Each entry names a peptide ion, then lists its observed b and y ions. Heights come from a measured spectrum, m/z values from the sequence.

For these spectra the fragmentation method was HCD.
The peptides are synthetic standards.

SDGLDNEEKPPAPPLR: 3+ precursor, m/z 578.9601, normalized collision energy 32
mz[175.119] = 7 y(1); mz[203.066] = 30 b(2); mz[241.658] = 12 y(4)^2; mz[260.088] = 36 b(3); mz[325.703] = 7 y(6)^2; mz[373.172] = 2 b(4); mz[374.229] = 47 y(7)^2; mz[385.256] = 7 y(3)
mz[438.277] = 6 y(8)^2; mz[482.309] = 44 y(4); mz[502.798] = 2 y(9)^2; mz[553.346] = 7 y(5); mz[567.319] = 3 y(10)^2; mz[602.242] = 1 b(6); mz[624.341] = 16 y(11)^2; mz[650.398] = 36 y(6)
mz[681.854] = 43 y(12)^2; mz[731.284] = 2 b(7); mz[738.396] = 7 y(13)^2; mz[747.451] = 100 y(7); mz[766.907] = 36 y(14)^2; mz[824.420] = 6 y(15)^2; mz[860.327] = 2 b(8); mz[875.546] = 7 y(8)
mz[1004.589] = 4 y(9); mz[1085.475] = 1 b(10); mz[1133.631] = 1 y(10); mz[1247.674] = 1 y(11); mz[1362.701] = 1 y(12)

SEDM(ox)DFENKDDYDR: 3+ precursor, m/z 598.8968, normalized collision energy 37
mz[175.119] = 73 y(1); mz[217.082] = 48 b(2); mz[290.146] = 10 y(2); mz[332.109] = 18 b(3); mz[406.183] = 10 y(6)^2; mz[453.209] = 78 y(3); mz[463.204] = 15 y(7)^2; mz[527.725] = 7 y(8)^2
mz[568.236] = 74 y(4); mz[594.171] = 2 b(5); mz[601.260] = 39 y(9)^2; mz[658.773] = 23 y(10)^2; mz[683.263] = 100 y(5); mz[732.291] = 11 y(11)^2; mz[789.804] = 11 y(12)^2; mz[811.358] = 33 y(6)
mz[925.401] = 50 y(7); mz[1054.444] = 37 y(8); mz[1201.512] = 14 y(9); mz[1316.539] = 11 y(10)

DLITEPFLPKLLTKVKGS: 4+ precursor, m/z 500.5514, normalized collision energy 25
mz[106.050] = 4 y(1); mz[229.118] = 42 b(2); mz[342.202] = 7 b(3); mz[357.569] = 2 y(10)^3; mz[443.250] = 2 b(4); mz[476.638] = 66 y(13)^3; mz[519.652] = 8 y(14)^3; mz[535.850] = 16 y(10)^2
mz[553.334] = 44 y(15)^3; mz[591.029] = 87 y(16)^3; mz[592.392] = 8 y(11)^2; mz[619.377] = 2 y(6); mz[665.926] = 4 y(12)^2; mz[714.453] = 100 y(13)^2; mz[778.974] = 24 y(14)^2; mz[829.498] = 25 y(15)^2